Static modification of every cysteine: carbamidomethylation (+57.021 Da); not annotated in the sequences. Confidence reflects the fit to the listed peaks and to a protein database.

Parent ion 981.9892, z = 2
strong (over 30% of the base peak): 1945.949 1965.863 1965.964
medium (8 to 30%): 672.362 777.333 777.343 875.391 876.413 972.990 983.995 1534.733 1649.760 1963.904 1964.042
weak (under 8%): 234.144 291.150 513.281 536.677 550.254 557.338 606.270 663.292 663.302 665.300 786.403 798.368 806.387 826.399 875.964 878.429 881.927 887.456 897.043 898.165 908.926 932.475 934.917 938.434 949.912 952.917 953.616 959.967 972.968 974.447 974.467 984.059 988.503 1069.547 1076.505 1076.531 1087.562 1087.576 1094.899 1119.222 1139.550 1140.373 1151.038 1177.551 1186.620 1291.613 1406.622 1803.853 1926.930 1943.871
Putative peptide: VTIDKDNTTVVNGGGEESK, 99%
Monoisotopic mass: 1961.9542 Da
Mass error: +4.9 ppm
Bond coverage: 14 of 18
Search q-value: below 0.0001
Protein match: Chaperonin GroEL (groL, A0A3M7TK91)
Residues: 323-341
Species: Chryseobacterium nematophagum
Order not fixed by the main ion series: V1-T2, G14-E17
Labelled peaks:
234.144 y2
606.270 y6
663.292 y7
777.333 y8
876.413 y9
1076.531 y11
1177.551 y12
1291.613 y13
1406.622 y14
1534.733 y15
1649.760 y16
881.927 y17++
557.338 b5
672.362 b6
786.403 b7
887.456 b8
988.503 b9
1087.562 b10
1186.620 b11
908.926 b18++
1069.547 b10-H2O
972.990 precursor-H2O++

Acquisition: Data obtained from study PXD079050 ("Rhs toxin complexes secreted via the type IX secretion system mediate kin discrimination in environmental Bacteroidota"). Organism: Chryseobacterium nematophagum. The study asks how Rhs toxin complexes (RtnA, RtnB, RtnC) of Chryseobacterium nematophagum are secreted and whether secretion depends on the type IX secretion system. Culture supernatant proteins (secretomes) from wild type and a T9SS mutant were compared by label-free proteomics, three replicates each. Sample conditions: material: culture supernatant (secreted proteins); time: overnight culture; extract: TCA precipitation. The peptides result from digestion with trypsin. MS/MS acquired on timsTOF HT.